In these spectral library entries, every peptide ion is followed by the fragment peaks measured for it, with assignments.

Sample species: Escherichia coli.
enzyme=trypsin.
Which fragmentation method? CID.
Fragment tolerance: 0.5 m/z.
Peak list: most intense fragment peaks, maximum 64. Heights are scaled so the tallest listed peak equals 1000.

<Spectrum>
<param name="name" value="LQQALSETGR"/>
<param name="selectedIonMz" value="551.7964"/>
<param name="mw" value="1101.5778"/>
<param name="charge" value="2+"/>
<mzs>185.14 225.11 242.12 256.07 333.13 341.15 343.17 369.13 370.11 422.20 424.18 427.31 431.28 441.18 447.09 453.20 459.34 460.26 462.30 463.17 471.23 472.17 486.13 494.91 495.69 507.92 516.20 518.16 519.42 520.34 533.51 534.16 534.91 536.08 542.79 543.60 586.31 631.21 632.17 633.14 641.37 662.24 663.24 669.28 733.30 734.28 735.33 759.32 761.25 770.34 782.36 844.36 846.36 847.35 848.32 853.39 861.31 862.27 917.37 918.38 919.40 955.39 956.36 957.47</mzs>
<intensities>52 27 106 67 94 42 84 24 48 38 88 80 22 69 22 28 284 158 72 27 210 60 29 150 114 24 25 24 1000 67 56 120 71 26 259 65 58 91 30 41 34 110 27 38 221 69 68 42 23 23 22 23 29 26 28 43 428 123 59 43 72 59 34 52</intensities>
<ann>"" "b2-NH3" "b2" "" "y3" "" "" "" "b3" "" "b4-NH3" "" "" "b4" "" "" "" "" "y4" "y4 iso1" "" "" "" "" "" "" "" "" "" "" "" "" "" "" "precursor-H2O^2+" "" "" "" "" "" "b6" "y6" "y6 iso1" "" "y7" "y7 iso1" "" "" "" "b7" "" "y8-NH3" "" "" "" "b8-H2O" "y8" "y8 iso1" "" "" "" "" "" ""</ann>
</Spectrum>
Certainty: 0.99